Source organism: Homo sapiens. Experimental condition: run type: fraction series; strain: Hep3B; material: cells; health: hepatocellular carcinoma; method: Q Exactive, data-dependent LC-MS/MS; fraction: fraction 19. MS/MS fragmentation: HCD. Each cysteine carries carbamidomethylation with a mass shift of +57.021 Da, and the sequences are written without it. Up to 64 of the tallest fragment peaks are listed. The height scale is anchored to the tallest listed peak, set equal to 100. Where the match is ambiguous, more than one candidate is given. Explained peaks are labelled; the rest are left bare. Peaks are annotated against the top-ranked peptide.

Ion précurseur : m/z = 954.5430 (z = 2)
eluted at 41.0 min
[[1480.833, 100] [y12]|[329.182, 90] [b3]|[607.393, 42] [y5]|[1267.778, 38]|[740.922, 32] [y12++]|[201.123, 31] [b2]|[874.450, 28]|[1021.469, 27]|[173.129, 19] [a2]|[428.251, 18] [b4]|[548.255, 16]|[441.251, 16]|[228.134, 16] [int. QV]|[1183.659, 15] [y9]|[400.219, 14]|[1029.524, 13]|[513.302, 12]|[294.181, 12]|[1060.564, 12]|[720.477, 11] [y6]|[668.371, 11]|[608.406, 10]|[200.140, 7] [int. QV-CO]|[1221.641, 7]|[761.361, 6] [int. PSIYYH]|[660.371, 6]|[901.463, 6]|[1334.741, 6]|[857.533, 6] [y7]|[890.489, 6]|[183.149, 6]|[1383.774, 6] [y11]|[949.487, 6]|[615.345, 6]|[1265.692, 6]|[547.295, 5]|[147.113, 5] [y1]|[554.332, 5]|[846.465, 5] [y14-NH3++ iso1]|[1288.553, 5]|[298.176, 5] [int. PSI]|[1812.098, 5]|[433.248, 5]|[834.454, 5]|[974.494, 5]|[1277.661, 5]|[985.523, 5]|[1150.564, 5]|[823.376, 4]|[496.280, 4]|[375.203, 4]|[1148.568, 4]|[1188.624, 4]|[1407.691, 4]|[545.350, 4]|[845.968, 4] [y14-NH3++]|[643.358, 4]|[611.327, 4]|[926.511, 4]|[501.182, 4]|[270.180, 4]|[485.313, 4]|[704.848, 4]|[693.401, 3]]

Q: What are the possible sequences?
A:
* SLQVPSIYYHLPHLLK: 0.99

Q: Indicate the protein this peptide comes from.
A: Alpha-1,3-mannosyl-glycoprotein 4-beta-N-acetylglucosaminyltransferase A (MGAT4A, Q9UM21), residues 102 to 117.

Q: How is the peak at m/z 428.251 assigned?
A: It is b4 at m/z 428.251: the first 4 residues (SLQV), charge 1+.

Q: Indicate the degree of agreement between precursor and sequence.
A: Expected m/z 954.5407; deviation +2.4 ppm.

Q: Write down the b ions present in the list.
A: b2, b3 and b4.